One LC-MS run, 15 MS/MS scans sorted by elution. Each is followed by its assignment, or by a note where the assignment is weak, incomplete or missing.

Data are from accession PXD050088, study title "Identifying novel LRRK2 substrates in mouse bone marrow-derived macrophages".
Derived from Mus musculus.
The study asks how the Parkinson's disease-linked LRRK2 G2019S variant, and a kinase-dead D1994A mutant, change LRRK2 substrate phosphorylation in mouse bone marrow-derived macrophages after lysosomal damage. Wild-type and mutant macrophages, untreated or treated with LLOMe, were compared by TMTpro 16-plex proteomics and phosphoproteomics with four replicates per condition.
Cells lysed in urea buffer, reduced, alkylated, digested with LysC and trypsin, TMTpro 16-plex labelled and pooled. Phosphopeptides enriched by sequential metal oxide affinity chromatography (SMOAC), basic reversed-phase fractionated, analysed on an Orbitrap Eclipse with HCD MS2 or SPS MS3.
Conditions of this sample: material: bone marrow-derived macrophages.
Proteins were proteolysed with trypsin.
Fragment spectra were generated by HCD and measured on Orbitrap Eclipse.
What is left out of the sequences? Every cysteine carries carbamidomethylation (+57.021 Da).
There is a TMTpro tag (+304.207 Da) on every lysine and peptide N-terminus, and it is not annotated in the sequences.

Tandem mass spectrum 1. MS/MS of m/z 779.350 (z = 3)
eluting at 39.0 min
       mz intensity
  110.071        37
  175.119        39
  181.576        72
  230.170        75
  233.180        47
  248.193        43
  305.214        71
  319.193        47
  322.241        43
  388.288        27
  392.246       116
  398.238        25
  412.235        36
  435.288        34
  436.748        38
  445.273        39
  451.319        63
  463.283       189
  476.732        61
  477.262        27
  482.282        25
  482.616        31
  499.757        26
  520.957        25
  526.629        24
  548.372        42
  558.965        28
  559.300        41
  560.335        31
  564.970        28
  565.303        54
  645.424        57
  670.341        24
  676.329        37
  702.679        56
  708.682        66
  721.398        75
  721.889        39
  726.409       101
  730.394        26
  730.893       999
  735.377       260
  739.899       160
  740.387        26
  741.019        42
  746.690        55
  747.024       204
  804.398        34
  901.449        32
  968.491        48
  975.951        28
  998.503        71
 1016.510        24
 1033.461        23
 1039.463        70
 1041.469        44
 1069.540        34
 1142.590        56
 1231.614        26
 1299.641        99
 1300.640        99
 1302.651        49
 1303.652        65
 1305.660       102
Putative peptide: not identified
Precursor neutral mass: 2335.028 Da

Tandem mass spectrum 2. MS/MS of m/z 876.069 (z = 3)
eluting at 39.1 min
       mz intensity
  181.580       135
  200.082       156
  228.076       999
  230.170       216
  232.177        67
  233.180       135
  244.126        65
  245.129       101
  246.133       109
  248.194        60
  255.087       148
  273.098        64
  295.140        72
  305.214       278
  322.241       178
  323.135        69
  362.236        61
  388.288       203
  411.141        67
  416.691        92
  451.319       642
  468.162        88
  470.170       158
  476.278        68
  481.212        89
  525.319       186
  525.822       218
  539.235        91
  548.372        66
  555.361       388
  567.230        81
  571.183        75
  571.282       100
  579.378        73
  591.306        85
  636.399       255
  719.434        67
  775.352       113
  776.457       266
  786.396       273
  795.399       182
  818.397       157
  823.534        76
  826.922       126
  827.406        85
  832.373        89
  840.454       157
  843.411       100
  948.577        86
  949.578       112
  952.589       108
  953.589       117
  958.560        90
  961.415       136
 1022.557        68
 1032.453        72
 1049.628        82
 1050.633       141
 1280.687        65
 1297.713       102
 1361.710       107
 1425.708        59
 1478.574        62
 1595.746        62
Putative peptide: unknown
Precursor neutral mass: 2625.185 Da

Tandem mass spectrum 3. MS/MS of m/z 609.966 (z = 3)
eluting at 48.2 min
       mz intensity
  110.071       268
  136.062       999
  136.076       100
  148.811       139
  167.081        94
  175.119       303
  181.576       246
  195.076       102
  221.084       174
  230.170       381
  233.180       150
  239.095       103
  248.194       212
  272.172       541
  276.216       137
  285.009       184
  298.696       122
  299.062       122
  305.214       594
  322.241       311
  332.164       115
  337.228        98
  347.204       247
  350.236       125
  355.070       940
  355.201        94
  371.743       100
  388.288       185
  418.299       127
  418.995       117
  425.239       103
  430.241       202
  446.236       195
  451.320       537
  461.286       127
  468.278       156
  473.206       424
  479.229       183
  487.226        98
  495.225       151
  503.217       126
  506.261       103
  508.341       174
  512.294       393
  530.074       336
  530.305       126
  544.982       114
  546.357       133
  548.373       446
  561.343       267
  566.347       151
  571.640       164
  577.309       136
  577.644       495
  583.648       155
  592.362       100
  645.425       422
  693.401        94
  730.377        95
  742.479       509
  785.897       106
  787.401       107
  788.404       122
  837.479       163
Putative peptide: no confident match
Precursor neutral mass: 1826.876 Da

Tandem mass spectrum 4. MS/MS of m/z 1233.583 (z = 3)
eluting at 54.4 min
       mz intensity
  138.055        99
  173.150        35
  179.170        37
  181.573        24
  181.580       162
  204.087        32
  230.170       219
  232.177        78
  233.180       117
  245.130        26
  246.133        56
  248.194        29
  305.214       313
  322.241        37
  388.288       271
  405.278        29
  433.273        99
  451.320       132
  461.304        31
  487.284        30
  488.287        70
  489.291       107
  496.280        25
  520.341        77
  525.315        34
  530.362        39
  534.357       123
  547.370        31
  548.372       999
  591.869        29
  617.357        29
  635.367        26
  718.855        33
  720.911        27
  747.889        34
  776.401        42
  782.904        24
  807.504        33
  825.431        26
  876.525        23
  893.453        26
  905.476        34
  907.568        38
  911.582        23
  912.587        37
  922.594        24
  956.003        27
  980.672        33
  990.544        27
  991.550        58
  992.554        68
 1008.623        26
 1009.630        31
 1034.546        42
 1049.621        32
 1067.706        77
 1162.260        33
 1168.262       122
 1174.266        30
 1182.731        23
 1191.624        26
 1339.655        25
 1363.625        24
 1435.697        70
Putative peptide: unknown
Precursor neutral mass: 3697.727 Da

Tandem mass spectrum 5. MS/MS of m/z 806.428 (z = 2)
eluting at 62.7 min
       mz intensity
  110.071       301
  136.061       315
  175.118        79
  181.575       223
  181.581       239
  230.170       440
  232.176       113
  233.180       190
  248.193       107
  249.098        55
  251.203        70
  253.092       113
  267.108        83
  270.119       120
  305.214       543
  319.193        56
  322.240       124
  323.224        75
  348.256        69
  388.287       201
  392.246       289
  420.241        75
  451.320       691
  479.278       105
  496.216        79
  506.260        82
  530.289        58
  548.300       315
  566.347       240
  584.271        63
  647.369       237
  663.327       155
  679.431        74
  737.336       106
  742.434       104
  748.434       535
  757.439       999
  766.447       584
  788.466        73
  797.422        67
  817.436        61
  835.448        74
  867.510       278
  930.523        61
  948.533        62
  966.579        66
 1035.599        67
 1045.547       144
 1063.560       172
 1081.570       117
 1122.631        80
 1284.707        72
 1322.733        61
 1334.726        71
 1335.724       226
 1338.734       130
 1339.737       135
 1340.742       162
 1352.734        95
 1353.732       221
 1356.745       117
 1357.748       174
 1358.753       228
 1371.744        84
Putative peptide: SSS(+79.97)VTSIDK (prob. 0.95)
Modified residues: phosphorylation on S3
Share of listed intensity explained: 38%
Protein: Syntaxin-binding protein 5 (Stxbp5, Q8K400)
Precursor neutral mass: 1610.841 Da
Annotated peaks:
* 451.320 = y1
* 566.347 = y2
* 679.431 = y3
* 867.510 = y5
* 966.579 = y6
* 392.246 = b1
* 479.278 = b2
* 1035.599 = y7-H3PO4
* 1122.631 = y8-H3PO4
* 548.300 = b3-H3PO4
* 647.369 = b4-H3PO4
* 835.448 = b6-H3PO4
* 948.533 = b7-H3PO4
* 1063.560 = b8-H3PO4
* 757.439 = parent-H3PO4 2+
* 797.422 = parent-H2O 2+
* 305.214 = intact tag

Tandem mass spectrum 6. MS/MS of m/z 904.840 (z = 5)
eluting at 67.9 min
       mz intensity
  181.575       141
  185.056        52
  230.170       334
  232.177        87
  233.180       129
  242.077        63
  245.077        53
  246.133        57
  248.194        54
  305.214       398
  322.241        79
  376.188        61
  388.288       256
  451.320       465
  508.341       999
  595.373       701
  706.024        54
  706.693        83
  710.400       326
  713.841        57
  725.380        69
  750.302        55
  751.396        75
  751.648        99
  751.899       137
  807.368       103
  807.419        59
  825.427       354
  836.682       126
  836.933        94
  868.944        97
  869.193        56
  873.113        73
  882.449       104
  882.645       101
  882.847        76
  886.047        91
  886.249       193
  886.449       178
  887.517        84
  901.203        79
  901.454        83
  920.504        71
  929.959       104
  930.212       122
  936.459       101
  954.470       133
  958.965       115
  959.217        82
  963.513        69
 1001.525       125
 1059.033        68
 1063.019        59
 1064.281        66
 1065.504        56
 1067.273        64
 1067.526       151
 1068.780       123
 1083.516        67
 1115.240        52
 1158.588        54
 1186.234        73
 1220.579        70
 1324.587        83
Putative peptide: unassigned
Precursor neutral mass: 4519.164 Da

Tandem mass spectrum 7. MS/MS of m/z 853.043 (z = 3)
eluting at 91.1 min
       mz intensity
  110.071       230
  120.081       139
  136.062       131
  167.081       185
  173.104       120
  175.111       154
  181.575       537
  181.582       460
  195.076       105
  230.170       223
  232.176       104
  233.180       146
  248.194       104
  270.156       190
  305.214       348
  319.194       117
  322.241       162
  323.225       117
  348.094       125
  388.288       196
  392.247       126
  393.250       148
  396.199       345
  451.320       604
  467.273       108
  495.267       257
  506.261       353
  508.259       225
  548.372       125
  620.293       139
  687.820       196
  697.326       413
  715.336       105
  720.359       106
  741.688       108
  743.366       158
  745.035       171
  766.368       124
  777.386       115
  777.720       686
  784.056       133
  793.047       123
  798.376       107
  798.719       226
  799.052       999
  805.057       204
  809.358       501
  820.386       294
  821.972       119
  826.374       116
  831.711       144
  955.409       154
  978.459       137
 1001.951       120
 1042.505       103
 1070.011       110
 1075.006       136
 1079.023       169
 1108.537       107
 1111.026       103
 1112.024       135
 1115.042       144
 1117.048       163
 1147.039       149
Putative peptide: not identified
Precursor neutral mass: 2556.107 Da

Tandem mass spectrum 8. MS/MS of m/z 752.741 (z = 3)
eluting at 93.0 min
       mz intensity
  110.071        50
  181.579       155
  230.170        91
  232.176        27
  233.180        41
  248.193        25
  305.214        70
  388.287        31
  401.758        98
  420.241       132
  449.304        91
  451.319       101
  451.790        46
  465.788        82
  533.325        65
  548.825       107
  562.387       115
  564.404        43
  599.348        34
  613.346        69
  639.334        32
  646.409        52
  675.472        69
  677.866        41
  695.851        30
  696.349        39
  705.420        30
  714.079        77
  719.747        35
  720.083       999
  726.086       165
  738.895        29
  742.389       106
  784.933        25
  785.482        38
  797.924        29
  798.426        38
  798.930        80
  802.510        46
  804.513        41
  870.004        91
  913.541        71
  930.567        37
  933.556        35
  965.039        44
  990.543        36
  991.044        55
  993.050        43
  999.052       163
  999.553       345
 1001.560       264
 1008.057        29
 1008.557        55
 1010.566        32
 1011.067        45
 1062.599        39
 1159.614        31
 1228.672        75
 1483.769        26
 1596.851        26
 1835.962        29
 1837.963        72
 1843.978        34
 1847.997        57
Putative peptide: DIEQLQMDNVMAIK (prob. 0.55)
Precursor neutral mass: 2255.201 Da
Annotated peaks:
* 451.319 = y1
* 564.404 = y2
* 420.241 = b1
* 533.325 = b2
* 305.214 = intact tag

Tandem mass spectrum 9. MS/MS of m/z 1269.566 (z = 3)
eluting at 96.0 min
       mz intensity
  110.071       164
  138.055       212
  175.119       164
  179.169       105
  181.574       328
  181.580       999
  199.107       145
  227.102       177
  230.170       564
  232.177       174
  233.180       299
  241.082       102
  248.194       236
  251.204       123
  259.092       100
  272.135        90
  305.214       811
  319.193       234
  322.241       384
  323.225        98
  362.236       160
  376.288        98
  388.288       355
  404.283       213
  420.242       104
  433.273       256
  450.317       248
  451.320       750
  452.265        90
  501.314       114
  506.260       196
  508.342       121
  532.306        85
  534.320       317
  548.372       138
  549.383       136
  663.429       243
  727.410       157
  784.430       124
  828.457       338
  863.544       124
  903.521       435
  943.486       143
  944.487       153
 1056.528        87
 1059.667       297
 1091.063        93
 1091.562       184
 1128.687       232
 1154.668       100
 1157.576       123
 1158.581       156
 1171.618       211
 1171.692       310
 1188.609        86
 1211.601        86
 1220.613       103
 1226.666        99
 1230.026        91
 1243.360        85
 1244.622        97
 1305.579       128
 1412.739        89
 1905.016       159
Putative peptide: unassigned
Precursor neutral mass: 3805.676 Da

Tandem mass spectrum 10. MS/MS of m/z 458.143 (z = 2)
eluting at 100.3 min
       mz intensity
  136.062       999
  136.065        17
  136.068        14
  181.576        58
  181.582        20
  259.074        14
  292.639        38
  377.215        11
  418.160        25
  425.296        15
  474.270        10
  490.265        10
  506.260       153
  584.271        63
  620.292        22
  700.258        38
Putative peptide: no peptide assigned
Precursor neutral mass: 914.271 Da

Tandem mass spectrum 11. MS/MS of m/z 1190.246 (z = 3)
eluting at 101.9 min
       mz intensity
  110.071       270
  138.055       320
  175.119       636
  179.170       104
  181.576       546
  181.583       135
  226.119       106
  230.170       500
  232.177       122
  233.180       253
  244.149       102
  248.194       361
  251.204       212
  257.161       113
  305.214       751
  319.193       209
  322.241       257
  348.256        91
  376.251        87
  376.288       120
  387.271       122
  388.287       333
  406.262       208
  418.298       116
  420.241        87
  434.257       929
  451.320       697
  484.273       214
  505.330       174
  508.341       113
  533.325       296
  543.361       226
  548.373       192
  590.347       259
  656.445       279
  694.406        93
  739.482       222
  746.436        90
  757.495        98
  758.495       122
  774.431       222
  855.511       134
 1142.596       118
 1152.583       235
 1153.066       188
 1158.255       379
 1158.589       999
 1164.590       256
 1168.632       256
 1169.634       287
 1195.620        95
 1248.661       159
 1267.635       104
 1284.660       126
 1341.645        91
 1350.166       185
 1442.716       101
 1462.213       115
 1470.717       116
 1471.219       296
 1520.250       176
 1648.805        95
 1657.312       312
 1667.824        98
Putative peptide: EVGPSPGGGGSGINPAYRTEDANEDT(+79.97)IGVLVR (prob. 0.75)
Precursor neutral mass: 3567.716 Da
Annotated peaks:
* 175.119 = y1
* 387.271 = y3
* 543.361 = y5
* 656.445 = y6
* 434.257 = b1
* 533.325 = b2
* 590.347 = b3
* 774.431 = b5
* 257.161 = y2-NH3
* 739.482 = y7-H3PO4
* 1168.632 = y11-H3PO4
* 406.262 = a1
* 505.330 = a2
* 746.436 = a5
* 305.214 = intact tag
* 1169.634 = y11-H3PO4 M+1

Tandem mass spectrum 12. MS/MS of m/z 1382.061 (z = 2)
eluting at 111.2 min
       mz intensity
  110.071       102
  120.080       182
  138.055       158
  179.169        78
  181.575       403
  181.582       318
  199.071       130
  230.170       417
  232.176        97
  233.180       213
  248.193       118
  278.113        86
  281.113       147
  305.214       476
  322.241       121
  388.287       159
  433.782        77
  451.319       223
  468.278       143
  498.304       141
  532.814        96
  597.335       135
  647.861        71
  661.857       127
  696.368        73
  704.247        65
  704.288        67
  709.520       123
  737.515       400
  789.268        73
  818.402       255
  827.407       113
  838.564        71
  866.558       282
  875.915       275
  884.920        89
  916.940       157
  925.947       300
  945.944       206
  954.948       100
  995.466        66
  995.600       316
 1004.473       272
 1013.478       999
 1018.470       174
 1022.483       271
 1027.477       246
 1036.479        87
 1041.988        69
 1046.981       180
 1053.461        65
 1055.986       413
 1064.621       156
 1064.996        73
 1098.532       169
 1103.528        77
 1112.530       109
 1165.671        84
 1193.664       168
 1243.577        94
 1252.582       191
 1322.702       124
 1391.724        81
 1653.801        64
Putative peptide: unknown
Precursor neutral mass: 2762.107 Da

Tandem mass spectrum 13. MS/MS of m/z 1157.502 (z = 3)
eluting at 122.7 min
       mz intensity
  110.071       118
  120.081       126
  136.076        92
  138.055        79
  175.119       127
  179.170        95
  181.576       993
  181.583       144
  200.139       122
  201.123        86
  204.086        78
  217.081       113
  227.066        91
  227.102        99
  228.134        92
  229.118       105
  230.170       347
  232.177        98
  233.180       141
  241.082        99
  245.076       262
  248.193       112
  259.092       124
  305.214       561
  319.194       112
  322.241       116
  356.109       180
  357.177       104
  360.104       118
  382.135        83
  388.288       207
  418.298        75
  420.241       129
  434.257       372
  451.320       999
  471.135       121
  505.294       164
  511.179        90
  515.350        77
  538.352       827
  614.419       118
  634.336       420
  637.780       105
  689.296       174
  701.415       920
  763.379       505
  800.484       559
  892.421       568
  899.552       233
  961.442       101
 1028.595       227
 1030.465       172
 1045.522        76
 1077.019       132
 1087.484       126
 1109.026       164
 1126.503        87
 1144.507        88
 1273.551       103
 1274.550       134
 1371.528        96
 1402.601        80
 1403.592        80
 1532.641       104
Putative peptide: TEEVET(+79.97)AEESGS(+79.97)PTEVETTEM(+15.99)WSK (prob. 0.25); or TEEVET(+79.97)AEES(+79.97)GSPTEVETTEM(+15.99)WSK (prob. 0.10); or TEEVET(+79.97)AEESGSPTEVET(+79.97)TEM(+15.99)WSK (prob. 0.05); or TEEVET(+79.97)AEESGSPTEVETT(+79.97)EM(+15.99)WSK (prob. 0.05)
Same sequence; the site is what is uncertain.
Precursor neutral mass: 3469.484 Da
Annotated peaks, assuming the first:
* 451.320 = y1
* 538.352 = y2
* 1144.507 = b7
* 1273.551 = b8
* 1402.601 = b9
* 1126.503 = b7-H2O
* 305.214 = intact tag
* 1274.550 = b8 M+1

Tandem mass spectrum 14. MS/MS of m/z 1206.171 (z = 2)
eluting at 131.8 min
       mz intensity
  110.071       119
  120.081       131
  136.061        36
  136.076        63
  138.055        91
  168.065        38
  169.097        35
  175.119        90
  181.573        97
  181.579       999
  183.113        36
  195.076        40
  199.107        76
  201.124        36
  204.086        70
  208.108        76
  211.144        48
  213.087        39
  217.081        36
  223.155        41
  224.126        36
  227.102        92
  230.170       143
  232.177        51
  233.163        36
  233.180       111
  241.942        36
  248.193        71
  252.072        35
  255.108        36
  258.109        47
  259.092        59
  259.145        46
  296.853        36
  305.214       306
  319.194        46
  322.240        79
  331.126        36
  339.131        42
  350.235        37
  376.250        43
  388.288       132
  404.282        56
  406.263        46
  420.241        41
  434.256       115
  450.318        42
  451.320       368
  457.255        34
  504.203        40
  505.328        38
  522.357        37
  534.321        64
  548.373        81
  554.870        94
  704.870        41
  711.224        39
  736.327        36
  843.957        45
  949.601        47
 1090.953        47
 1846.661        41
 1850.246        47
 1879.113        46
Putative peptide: no peptide assigned
Precursor neutral mass: 2410.327 Da

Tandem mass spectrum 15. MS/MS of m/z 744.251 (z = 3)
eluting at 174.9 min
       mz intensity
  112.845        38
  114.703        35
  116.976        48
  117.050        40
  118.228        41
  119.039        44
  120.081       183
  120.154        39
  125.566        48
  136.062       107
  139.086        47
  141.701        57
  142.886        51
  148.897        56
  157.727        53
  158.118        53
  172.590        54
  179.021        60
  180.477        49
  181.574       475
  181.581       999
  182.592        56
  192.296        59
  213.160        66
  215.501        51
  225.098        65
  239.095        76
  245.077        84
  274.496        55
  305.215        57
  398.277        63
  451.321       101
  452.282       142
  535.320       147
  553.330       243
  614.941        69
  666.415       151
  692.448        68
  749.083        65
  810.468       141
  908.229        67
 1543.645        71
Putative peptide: no confident match
Precursor neutral mass: 2229.731 Da